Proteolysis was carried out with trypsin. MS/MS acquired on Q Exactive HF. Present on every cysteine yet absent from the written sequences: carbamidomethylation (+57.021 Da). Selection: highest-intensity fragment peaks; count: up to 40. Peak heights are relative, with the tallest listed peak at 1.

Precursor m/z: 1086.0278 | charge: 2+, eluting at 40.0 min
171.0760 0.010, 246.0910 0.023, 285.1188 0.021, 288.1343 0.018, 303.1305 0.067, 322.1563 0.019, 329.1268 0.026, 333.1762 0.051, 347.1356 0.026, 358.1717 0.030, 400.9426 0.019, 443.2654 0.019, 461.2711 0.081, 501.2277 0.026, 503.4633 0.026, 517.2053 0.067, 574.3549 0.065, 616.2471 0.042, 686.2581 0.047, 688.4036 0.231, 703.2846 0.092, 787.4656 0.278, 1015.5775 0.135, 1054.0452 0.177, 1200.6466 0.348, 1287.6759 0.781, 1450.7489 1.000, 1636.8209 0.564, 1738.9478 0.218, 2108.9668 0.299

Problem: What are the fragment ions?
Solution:
1450.7489: y13
1287.6759: y12
1636.8209: y14
1200.6466: y11
787.4656: y7
688.4036: y6
1015.5775: y9
703.2846: b6-H2O
461.2711: y4
303.1305: b3
517.2053: b5-H2O
574.3549: y5
333.1762: y3
347.1356: internal-TNM
329.1268: internal-TNM-H2O
246.0910: internal-NM
285.1188: b3-H2O
443.2654: y4-H2O
288.1343: internal-TW
171.0760: b2-H2O

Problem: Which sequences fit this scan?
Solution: STNMTWYSGQEVVNLKGEK, very high

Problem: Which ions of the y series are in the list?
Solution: y3, y4, y5, y6, y7, y9, y11, y12, y13 and y14.

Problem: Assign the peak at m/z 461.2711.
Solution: m/z 461.2711 corresponds to y4, i.e. the last 4 residues (KGEK), charge 1+.

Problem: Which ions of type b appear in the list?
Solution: b3.

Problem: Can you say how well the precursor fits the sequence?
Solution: The expected m/z is 1086.0255, making the error +2.1 ppm.